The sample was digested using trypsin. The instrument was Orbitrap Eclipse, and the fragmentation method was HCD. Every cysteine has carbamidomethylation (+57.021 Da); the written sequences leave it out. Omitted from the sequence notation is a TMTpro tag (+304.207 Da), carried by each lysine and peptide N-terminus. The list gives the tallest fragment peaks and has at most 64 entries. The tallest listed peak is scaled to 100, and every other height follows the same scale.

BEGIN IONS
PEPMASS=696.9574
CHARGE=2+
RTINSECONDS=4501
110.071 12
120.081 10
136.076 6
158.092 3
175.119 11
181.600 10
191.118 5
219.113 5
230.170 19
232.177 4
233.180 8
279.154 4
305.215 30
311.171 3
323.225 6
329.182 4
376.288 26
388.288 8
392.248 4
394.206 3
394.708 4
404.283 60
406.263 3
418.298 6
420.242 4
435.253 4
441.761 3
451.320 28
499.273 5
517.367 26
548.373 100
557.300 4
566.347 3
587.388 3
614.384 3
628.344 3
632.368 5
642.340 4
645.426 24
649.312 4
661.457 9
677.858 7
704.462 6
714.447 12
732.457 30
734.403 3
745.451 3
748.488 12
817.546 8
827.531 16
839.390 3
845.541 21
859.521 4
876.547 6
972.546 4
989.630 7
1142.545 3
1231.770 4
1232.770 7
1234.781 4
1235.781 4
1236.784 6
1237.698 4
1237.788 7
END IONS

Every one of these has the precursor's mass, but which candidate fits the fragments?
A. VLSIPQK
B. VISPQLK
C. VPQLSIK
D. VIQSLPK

Result: D, VIQSLPK.

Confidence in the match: near certain
What each peak is:
451.320 → y1 +K
548.373 → y2 +P
661.457 → y3 +L
748.488 → y4 +S
876.547 → y5 +Q
989.630 → y6 +I
404.283 → b1 +V
517.367 → b2 +I
645.426 → b3 +Q
732.457 → b4 +S
845.541 → b5 +L
859.521 → y5-NH3
714.447 → b4-H2O
827.531 → b5-H2O
376.288 → a1
704.462 → a4
817.546 → a5
311.171 → int(IQS-H2O)
329.182 → int(IQS)
305.215 → intact tag